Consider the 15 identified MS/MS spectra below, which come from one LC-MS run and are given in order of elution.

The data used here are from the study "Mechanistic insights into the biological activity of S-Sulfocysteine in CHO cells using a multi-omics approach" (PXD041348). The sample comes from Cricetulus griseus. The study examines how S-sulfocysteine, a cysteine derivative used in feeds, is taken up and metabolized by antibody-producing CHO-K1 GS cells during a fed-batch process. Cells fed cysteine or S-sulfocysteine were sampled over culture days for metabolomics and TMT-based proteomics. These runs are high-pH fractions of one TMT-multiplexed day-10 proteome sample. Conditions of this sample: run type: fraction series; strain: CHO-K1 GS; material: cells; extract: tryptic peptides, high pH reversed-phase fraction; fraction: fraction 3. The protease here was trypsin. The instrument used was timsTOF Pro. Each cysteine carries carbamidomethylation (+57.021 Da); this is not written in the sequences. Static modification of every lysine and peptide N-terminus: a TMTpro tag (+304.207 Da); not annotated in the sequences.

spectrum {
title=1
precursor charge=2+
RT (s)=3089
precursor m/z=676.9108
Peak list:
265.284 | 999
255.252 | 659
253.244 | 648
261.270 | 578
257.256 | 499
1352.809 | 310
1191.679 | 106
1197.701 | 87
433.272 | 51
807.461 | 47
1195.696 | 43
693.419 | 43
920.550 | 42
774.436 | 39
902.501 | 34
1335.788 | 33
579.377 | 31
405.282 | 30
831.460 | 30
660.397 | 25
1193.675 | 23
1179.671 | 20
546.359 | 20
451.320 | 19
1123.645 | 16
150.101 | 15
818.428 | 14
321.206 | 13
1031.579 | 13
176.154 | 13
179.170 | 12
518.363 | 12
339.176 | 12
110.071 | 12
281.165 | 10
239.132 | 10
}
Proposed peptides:
#1 QLNNGAK | 0.90
Peak annotations: 451.320 (y1) | 579.377 (y3) | 693.419 (y4) | 807.461 (y5) | 920.550 (y6) | 433.272 (b1) | 546.359 (b2) | 660.397 (b3) | 774.436 (b4) | 831.460 (b5) | 902.501 (b6) | 405.282 (a1) | 518.363 (a2) | 1352.809 (p)

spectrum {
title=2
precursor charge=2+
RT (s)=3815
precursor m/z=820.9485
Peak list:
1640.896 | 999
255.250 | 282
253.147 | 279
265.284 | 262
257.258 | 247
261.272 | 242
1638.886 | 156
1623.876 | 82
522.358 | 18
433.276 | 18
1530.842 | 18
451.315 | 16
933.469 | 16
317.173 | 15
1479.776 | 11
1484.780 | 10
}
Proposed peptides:
#1 QSGAGNNWAK | 0.90
Peak annotations: 451.315 (y1) | 522.358 (y2) | 433.276 (b1) | 933.469 (b7) | 1640.896 (p)

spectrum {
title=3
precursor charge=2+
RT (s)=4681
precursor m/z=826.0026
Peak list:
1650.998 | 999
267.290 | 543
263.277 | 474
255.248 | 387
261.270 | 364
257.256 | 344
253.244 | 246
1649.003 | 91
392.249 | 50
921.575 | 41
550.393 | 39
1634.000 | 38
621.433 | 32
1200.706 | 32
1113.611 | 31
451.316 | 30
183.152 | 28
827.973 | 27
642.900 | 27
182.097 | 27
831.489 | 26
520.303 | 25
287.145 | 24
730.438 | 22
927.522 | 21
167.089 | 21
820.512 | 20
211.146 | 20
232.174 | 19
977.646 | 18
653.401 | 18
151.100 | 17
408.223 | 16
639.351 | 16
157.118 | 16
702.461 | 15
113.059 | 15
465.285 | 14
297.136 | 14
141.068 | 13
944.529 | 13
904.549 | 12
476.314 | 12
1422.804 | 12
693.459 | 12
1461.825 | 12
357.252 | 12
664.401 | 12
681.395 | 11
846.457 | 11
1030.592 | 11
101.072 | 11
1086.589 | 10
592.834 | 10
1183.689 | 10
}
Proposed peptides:
#1 SQPLTQAAVK | 0.85
Peak annotations: 451.316 (y1) | 550.393 (y2) | 621.433 (y3) | 820.512 (y5) | 921.575 (y6) | 392.249 (b1) | 520.303 (b2) | 730.438 (b4) | 831.489 (b5) | 1030.592 (b7) | 1200.706 (b9) | 904.549 (y6-NH3) | 1183.689 (b9-NH3) | 101.072 (Imm-Q)

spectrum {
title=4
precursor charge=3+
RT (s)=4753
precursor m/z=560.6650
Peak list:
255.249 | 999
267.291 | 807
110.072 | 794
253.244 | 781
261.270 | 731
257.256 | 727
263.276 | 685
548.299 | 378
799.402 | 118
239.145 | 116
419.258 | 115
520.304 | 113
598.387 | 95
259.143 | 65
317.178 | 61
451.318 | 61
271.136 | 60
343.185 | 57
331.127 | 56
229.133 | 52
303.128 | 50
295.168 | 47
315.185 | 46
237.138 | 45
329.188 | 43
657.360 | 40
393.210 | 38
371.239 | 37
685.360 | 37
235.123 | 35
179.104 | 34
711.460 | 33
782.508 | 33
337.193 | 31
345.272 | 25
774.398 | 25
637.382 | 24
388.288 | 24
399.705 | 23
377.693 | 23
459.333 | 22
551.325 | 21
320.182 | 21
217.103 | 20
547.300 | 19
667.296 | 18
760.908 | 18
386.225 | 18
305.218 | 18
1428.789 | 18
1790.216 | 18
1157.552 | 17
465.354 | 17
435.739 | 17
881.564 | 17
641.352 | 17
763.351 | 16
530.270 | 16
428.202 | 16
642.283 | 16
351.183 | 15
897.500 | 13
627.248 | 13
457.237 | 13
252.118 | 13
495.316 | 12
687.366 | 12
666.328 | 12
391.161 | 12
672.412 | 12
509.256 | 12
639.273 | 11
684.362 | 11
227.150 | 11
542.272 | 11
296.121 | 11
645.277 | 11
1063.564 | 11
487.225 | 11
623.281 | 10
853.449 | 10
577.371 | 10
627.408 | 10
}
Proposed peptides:
#1 NEHNVALFK | 0.90
Peak annotations: 451.318 (y1) | 598.387 (y2) | 711.460 (y3) | 782.508 (y4) | 881.564 (y5) | 419.258 (b1) | 548.299 (b2) | 685.360 (b3) | 343.185 (b3^2) | 799.402 (b4) | 520.304 (a2) | 657.360 (a3) | 110.072 (Imm-H)

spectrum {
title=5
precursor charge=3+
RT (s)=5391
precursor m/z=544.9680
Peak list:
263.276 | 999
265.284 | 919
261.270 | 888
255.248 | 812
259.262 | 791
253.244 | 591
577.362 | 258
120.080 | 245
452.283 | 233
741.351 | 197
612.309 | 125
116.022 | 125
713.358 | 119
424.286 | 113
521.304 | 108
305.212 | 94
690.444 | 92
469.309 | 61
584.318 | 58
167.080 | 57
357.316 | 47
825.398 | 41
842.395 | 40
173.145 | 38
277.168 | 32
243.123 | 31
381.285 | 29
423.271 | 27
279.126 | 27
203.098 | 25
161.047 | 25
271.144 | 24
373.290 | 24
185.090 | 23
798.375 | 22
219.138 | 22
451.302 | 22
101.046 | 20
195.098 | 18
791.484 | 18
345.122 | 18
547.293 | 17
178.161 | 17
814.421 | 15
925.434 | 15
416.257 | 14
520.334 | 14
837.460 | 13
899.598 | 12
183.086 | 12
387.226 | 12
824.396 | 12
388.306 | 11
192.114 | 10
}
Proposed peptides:
#1 FCETTIGS[-18.0106]K | 0.90
Peak annotations: 520.334 (y2) | 577.362 (y3) | 690.444 (y4) | 791.484 (y5) | 452.283 (b1) | 612.309 (b2) | 741.351 (b3) | 842.395 (b4) | 824.396 (b4-H2O) | 925.434 (b5-H2O) | 424.286 (a1) | 584.318 (a2) | 713.358 (a3) | 120.080 (Imm-F) | 305.212 (tag ion)

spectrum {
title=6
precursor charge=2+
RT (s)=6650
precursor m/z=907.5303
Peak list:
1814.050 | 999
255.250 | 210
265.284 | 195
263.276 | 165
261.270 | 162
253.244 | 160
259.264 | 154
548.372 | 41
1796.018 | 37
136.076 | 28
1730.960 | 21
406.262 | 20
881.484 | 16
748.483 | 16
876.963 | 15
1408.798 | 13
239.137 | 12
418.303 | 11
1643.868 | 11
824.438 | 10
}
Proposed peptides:
#1 TPTGYIESLPK | 0.90
Peak annotations: 548.372 (y2) | 748.483 (y4) | 1408.798 (y10) | 406.262 (b1) | 824.438 (b5) | 1814.050 (p) | 136.076 (Imm-Y)

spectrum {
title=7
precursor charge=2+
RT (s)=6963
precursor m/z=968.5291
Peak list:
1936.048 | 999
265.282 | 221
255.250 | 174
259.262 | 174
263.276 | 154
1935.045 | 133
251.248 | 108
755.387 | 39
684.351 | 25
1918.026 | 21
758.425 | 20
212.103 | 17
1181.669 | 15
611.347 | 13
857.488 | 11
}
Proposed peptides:
#1 SYEAPNIVFCK | 0.90
Peak annotations: 611.347 (y2) | 758.425 (y3) | 857.488 (y4) | 1181.669 (y7) | 684.351 (b3) | 755.387 (b4) | 1936.048 (p)

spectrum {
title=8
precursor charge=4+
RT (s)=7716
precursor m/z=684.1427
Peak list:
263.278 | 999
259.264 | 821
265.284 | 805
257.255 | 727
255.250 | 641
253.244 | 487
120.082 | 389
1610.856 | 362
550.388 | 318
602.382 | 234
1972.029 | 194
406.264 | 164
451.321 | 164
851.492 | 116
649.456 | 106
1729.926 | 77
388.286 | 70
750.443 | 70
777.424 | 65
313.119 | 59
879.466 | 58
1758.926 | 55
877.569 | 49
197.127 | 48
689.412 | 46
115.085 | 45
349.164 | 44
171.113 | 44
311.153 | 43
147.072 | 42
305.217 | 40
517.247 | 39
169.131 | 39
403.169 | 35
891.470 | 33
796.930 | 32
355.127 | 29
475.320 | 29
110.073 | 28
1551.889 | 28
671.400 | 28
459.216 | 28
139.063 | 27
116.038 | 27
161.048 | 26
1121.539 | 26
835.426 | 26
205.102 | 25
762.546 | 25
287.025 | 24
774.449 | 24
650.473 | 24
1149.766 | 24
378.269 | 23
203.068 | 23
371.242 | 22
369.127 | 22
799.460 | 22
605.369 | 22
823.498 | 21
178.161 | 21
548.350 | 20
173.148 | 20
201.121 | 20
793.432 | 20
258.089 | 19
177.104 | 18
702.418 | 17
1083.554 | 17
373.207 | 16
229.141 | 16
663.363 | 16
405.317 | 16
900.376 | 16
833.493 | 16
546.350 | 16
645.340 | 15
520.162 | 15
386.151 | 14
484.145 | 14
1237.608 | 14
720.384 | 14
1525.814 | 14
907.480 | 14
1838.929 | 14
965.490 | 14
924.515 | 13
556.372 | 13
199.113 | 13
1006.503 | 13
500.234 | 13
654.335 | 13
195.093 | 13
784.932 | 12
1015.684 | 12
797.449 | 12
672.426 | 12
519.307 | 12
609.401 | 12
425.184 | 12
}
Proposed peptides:
#1 TPVSSDDDKGFVDLVVK | 0.99
Peak annotations: 451.321 (y1) | 550.388 (y2) | 649.456 (y3) | 762.546 (y4) | 877.569 (y5) | 406.264 (b1) | 602.382 (b3) | 689.412 (b4) | 891.470 (b6) | 1006.503 (b7) | 1121.539 (b8) | 777.424 (b9^2) | 1610.856 (b10) | 879.466 (b11^2) | 1972.029 (b13) | 671.400 (b4-H2O) | 796.930 (b10-H2O^2) | 378.269 (a1) | 475.320 (a2) | 663.363 (internal DDK) | 720.384 (internal DDKG) | 120.082 (Imm-F) | 305.217 (tag ion)

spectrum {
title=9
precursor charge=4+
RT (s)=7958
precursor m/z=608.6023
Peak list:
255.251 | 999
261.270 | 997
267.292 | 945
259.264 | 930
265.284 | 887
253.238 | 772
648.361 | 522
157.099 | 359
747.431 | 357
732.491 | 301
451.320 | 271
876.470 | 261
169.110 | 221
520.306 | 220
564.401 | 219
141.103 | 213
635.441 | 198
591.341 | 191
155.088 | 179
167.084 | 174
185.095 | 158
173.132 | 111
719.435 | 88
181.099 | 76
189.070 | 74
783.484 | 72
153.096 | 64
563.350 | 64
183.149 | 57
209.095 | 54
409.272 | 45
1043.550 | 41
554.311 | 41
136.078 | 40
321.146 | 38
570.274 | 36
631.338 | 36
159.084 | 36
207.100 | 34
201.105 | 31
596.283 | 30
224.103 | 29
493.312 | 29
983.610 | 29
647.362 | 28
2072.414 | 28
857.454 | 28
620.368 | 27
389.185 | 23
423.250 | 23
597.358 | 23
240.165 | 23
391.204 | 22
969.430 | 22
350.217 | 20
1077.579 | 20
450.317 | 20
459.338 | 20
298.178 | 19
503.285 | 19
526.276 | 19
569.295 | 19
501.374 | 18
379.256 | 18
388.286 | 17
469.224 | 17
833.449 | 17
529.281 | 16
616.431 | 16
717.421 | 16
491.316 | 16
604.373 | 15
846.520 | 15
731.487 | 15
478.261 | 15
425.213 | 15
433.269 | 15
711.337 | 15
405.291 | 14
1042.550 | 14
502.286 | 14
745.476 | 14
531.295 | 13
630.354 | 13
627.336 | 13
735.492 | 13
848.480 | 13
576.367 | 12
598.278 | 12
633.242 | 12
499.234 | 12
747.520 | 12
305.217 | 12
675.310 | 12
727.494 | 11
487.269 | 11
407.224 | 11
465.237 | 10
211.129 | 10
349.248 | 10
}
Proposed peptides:
#1 SQAGVEPSIMGAGPIPAIK | 0.98
Peak annotations: 451.320 (y1) | 564.401 (y2) | 635.441 (y3) | 732.491 (y4) | 520.306 (b2) | 591.341 (b3) | 648.361 (b4) | 747.431 (b5) | 876.470 (b6) | 502.286 (b2-H2O) | 503.285 (b2-NH3) | 630.354 (b4-H2O) | 631.338 (b4-NH3) | 1042.550 (b8-H2O) | 563.350 (a3) | 620.368 (a4) | 719.435 (a5) | 848.480 (a6) | 298.178 (internal PSI) | 389.185 (internal SIMG)

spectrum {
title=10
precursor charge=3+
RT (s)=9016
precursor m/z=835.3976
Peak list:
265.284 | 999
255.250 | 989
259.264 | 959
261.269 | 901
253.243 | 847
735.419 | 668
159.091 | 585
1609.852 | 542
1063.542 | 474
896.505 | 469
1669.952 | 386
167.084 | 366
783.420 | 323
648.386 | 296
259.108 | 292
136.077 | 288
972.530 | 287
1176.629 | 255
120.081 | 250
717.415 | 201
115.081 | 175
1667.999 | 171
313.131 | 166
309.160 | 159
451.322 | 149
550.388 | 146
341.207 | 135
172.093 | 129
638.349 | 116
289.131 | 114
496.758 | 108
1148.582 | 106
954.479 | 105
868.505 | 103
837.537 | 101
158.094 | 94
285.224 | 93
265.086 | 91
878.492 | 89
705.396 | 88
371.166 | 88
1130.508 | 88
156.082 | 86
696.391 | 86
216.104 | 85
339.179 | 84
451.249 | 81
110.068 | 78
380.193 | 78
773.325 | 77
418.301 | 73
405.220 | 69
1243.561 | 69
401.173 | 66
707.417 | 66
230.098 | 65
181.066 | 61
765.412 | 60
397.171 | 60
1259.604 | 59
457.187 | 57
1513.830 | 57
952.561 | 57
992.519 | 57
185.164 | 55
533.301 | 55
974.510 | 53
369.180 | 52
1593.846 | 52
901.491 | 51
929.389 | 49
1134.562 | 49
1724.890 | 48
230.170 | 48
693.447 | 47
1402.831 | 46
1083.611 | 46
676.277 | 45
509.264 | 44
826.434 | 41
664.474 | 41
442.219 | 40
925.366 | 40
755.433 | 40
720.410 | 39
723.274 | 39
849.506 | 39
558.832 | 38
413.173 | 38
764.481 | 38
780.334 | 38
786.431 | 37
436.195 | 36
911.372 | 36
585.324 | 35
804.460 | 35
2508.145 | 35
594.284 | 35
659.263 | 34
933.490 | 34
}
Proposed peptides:
#1 LTESPCALVASQYGWSGNME | 0.85
Peak annotations: 723.274 (y6) | 418.301 (b1) | 648.386 (b3) | 735.419 (b4) | 992.519 (b6) | 1063.542 (b7) | 1176.629 (b8) | 1724.890 (b13) | 925.366 (y8-H2O) | 717.415 (b4-H2O) | 974.510 (b6-H2O) | 136.077 (Imm-Y) | 159.091 (Imm-W)

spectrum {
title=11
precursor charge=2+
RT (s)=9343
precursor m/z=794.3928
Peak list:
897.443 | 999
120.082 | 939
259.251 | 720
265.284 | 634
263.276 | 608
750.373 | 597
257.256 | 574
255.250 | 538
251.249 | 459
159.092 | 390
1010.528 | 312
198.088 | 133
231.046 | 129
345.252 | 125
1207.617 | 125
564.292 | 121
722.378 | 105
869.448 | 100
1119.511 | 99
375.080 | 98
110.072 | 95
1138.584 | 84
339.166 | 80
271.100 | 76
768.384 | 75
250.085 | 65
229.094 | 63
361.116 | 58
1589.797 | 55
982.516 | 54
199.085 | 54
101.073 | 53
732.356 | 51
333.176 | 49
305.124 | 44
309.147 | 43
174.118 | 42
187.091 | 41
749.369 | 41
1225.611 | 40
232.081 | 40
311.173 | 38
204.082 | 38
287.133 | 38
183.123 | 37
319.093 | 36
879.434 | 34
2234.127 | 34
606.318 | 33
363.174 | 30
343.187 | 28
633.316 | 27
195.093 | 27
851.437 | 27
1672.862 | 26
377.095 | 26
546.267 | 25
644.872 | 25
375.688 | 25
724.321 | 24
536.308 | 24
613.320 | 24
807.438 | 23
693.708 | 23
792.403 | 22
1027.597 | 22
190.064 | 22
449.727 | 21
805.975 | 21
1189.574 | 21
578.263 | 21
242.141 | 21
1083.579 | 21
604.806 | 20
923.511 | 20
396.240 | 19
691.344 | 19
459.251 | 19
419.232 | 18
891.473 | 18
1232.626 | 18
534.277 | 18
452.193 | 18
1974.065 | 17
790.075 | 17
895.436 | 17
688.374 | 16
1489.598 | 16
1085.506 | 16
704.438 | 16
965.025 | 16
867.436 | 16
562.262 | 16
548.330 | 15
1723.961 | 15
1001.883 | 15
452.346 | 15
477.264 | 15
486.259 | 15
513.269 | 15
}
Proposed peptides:
#1 DGSWFIQSLCA | 0.99
Peak annotations: 250.085 (y2) | 363.174 (y3) | 578.263 (y5) | 691.344 (y6) | 477.264 (b2) | 564.292 (b3) | 750.373 (b4) | 897.443 (b5) | 1010.528 (b6) | 1138.584 (b7) | 1225.611 (b8) | 459.251 (b2-H2O) | 732.356 (b4-H2O) | 879.434 (b5-H2O) | 1207.617 (b8-H2O) | 722.378 (a4) | 869.448 (a5) | 120.082 (Imm-F) | 159.092 (Imm-W)

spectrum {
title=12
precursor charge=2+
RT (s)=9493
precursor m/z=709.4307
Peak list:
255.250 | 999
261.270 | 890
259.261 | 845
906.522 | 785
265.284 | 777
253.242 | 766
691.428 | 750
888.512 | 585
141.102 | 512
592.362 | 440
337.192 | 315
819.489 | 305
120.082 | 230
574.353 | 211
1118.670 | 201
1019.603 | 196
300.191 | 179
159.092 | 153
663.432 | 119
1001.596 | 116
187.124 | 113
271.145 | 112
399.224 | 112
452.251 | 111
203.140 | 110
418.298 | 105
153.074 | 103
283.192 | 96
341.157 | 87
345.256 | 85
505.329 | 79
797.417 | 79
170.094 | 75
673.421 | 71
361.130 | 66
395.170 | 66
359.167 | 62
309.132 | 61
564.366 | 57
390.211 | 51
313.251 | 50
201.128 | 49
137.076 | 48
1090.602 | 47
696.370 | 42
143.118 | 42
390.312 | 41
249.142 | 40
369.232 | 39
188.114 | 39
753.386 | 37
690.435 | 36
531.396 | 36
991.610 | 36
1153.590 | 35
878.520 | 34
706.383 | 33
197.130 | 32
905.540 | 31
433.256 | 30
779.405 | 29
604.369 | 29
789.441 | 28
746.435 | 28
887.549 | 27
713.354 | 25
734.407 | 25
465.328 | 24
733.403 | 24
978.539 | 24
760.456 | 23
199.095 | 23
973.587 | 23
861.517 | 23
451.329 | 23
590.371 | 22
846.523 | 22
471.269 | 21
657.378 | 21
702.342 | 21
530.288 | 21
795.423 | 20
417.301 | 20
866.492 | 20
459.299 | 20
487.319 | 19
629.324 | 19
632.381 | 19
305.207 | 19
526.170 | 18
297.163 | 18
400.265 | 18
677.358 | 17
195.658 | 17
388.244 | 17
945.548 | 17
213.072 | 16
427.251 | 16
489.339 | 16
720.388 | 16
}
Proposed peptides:
#1 ISSVQSIVPAL | 0.99
Peak annotations: 203.140 (y2) | 300.191 (y3) | 418.298 (b1) | 505.329 (b2) | 592.362 (b3) | 691.428 (b4) | 819.489 (b5) | 906.522 (b6) | 1019.603 (b7) | 1118.670 (b8) | 487.319 (b2-H2O) | 574.353 (b3-H2O) | 673.421 (b4-H2O) | 888.512 (b6-H2O) | 1001.596 (b7-H2O) | 564.366 (a3) | 663.432 (a4) | 878.520 (a6) | 991.610 (a7)

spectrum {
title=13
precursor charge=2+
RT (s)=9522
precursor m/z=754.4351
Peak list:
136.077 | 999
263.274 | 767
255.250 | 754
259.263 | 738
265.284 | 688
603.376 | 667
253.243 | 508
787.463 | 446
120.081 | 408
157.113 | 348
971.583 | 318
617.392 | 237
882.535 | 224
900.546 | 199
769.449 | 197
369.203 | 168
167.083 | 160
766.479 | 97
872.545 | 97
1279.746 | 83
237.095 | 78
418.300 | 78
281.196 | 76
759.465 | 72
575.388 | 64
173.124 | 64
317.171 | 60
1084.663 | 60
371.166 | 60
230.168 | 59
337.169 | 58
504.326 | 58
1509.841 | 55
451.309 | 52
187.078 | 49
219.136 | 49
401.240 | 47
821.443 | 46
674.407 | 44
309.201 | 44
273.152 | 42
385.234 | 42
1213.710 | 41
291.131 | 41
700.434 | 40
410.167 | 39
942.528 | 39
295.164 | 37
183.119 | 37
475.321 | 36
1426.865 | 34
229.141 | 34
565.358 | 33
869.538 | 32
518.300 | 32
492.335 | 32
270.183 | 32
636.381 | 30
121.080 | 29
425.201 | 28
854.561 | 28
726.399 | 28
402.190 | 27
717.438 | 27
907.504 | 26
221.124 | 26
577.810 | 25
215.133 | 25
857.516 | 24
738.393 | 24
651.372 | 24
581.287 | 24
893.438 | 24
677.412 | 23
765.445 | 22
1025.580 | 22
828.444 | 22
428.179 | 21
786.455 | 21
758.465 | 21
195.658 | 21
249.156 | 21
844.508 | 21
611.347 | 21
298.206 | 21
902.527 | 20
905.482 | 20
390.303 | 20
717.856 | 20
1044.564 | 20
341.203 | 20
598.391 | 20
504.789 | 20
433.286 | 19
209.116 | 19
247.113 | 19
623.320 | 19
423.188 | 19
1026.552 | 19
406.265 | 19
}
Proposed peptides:
#1 IGQPSIALEYI | 0.99
Peak annotations: 295.164 (y2) | 905.482 (y8) | 418.300 (b1) | 475.321 (b2) | 603.376 (b3) | 700.434 (b4) | 787.463 (b5) | 900.546 (b6) | 971.583 (b7) | 1084.663 (b8) | 1213.710 (b9) | 769.449 (b5-H2O) | 882.535 (b6-H2O) | 390.303 (a1) | 575.388 (a3) | 759.465 (a5) | 872.545 (a6) | 136.077 (Imm-Y)

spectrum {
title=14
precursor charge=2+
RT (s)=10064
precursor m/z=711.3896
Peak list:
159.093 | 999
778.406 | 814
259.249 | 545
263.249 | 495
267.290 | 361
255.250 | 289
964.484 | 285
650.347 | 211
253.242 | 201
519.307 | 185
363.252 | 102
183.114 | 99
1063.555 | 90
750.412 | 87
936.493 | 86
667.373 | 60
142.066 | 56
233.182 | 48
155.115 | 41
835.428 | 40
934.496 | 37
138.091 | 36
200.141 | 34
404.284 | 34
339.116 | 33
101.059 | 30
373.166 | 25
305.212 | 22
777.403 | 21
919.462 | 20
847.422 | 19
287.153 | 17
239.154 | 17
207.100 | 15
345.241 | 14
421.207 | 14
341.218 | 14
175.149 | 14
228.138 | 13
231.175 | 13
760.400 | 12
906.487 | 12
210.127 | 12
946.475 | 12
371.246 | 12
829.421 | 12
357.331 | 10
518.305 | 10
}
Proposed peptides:
#1 VDMQWVQVL | 0.98
Peak annotations: 404.284 (b1) | 519.307 (b2) | 650.347 (b3) | 778.406 (b4) | 964.484 (b5) | 1063.555 (b6) | 341.218 (y3-H2O) | 760.400 (b4-H2O) | 946.475 (b5-H2O) | 750.412 (a4) | 936.493 (a5) | 159.093 (Imm-W) | 305.212 (tag ion)

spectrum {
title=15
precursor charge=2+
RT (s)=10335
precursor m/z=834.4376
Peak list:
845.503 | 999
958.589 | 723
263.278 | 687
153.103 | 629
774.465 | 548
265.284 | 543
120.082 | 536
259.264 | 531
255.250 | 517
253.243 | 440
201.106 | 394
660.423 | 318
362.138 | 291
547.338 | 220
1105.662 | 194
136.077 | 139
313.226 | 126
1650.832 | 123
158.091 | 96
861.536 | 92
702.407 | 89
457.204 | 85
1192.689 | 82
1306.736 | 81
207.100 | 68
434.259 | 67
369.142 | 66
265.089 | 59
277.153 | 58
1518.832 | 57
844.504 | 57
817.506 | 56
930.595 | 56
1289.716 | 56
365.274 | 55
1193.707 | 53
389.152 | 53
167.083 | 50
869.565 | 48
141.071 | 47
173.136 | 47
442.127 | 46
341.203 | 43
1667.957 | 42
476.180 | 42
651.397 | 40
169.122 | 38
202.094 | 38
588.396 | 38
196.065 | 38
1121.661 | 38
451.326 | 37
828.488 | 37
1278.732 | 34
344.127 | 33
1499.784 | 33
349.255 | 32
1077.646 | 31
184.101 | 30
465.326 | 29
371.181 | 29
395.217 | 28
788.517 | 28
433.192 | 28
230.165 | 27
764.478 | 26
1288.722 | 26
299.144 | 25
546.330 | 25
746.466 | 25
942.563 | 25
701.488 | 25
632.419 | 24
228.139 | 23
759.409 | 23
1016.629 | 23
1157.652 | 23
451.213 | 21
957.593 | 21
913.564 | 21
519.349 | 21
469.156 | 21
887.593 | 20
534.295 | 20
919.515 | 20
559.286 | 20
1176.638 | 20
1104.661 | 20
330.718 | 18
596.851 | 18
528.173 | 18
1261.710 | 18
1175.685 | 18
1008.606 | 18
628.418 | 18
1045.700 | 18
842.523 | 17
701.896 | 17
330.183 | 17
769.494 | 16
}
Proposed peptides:
#1 ELLNALFSNPMD | 0.99
Peak annotations: 265.089 (y2) | 362.138 (y3) | 476.180 (y4) | 434.259 (b1) | 547.338 (b2) | 660.423 (b3) | 774.465 (b4) | 845.503 (b5) | 958.589 (b6) | 1105.662 (b7) | 1192.689 (b8) | 1306.736 (b9) | 344.127 (y3-H2O) | 828.488 (b5-NH3) | 1288.722 (b9-H2O) | 1289.716 (b9-NH3) | 519.349 (a2) | 632.419 (a3) | 817.506 (a5) | 930.595 (a6) | 1278.732 (a9) | 120.082 (Imm-F)